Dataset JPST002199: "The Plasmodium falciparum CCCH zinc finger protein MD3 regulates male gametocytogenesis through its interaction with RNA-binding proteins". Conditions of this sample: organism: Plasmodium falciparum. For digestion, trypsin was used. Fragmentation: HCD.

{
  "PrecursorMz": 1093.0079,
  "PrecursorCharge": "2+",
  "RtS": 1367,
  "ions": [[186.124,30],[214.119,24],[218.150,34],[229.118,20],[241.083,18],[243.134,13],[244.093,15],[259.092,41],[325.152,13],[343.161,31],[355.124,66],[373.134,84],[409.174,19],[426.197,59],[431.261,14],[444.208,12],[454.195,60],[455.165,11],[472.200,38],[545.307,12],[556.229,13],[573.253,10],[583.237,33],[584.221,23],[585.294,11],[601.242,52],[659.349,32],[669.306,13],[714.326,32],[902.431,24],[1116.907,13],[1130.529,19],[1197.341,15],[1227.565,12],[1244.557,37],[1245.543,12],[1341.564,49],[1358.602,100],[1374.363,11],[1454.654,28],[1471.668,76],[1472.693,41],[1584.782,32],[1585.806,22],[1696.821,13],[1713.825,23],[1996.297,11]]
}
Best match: EENVEIINNNNNENNNVAK
Est. probability: 99%
Calculated monoisotopic mass: 2184.0043 Da; Precursor error: -1.4 ppm; Share of listed intensity explained: 81%; Observed mass: 2184.001 Da; Order not shown by the fragments: N12-E13, N16-V17, A18-K19
Labelled peaks: internal NV-28 (186.124) | internal NV (214.119) | y2 (218.150) | internal VE (229.118) | b2-18 (241.083) | internal EI (243.134) | internal EN (244.093) | b2 (259.092) | internal ENV-18 (325.152) | internal ENV (343.161) | b3-18 (355.124) | b3 (373.134) | y4 (431.261) | a4 (444.208) | b4-18 (454.195) | b4 (472.200) | y5 (545.307) | a5 (573.253) | b5-18 (583.237) | b5-17 (584.221) | b5 (601.242) | y6 (659.349) | b6 (714.326) | y8 (902.431) | y10 (1130.529) | y11 (1244.557) | y12-17 (1341.564) | y12 (1358.602) | y13-17 (1454.654) | y13 (1471.668) | y14 (1584.782) | y15-17 (1696.821) | y15 (1713.825)